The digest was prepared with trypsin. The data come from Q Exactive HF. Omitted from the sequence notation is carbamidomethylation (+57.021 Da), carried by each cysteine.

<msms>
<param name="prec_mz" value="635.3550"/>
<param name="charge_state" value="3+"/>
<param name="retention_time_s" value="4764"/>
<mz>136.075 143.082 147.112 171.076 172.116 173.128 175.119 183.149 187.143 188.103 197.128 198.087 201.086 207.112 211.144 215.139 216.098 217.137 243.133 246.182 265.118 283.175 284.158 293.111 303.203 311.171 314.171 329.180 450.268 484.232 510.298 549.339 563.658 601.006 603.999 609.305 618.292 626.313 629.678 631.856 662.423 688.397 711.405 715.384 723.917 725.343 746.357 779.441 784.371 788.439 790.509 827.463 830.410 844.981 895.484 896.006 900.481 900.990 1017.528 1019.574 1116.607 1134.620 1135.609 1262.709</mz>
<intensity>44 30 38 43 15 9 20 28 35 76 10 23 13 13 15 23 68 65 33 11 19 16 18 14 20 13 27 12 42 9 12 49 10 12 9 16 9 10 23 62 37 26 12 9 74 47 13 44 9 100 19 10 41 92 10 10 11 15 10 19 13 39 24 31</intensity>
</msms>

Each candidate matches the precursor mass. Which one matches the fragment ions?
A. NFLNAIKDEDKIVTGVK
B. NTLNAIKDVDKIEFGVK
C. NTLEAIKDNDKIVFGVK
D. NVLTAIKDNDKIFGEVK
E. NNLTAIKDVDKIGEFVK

C
Matched b and y ion counts: 3 for A, 8 for B, 18 for C, 2 for D and 3 for E.

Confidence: almost certain
Labelled peaks: 788.439 y14++, 844.981 y15++, 188.103 a2, 723.917 y13++, 216.098 b2, 631.856 y11++, 549.339 y5, 779.441 y14-H2O++, 450.268 y4, 1134.620 y10, 147.112 y1, 662.423 y6, 187.143 internal-TL-CO, 243.133 internal-LE, 1262.709 y11, 314.171 internal-LEA, 688.397 y12++, 215.139 internal-TL, 198.087 b2-H2O, 629.678 p-NH3+++, 303.203 y3, 1019.574 y9, 790.509 y7, 311.171 b3-H2O, 201.086 internal-EA, 1116.607 y10-H2O, 329.180 b3, 510.298 y9++, 246.182 y2, 197.128 internal-TL-H2O, 563.658 y15+++